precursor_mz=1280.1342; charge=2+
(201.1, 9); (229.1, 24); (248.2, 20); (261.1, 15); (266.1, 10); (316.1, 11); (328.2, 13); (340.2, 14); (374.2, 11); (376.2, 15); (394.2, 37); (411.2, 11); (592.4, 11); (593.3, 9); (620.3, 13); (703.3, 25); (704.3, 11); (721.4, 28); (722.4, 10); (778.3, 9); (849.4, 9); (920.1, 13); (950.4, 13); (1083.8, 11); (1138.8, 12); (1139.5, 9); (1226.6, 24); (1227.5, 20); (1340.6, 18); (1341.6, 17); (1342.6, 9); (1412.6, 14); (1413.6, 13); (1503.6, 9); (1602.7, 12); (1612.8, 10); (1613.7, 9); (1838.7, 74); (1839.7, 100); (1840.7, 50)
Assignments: y2 (316.1), y6 (778.3), y7 (849.4), y8 (950.4), y10 (1226.6), y11 (1341.6), y12 (1412.6), y14 (1612.8), y16 (1838.7), y16(2+) (920.1), y19(2+) (1083.8), b2 (266.1), b3 (394.2), b6 (721.4), b2-18 (248.2), b3-18 (376.2), b6-18 (703.3), b6 isotope (722.4), y10 isotope (1227.5), y11 isotope (1342.6), y12 isotope (1413.6), y14 isotope (1613.7), y16 isotope (1839.7)
Candidates, best first: {"EK[+8.0142]QPMVPESLADYITAAYVEMR[+10.0083]": 0.99}
Chemical formula: C100[13C]12H177N21[15N]6O36S2
Precursor mass error: +0.9 ppm
Share of listed intensity explained: 67%
Bond coverage: 11 of 21
Protein's organism: Homo sapiens
Precursor neutral mass: 2558.254 Da

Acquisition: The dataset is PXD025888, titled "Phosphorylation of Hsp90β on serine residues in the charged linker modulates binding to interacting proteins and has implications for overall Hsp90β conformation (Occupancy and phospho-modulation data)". The material is from Homo sapiens. Spectra from Orbitrap Fusion. Fragment m/z values are accurate only to about 0.5.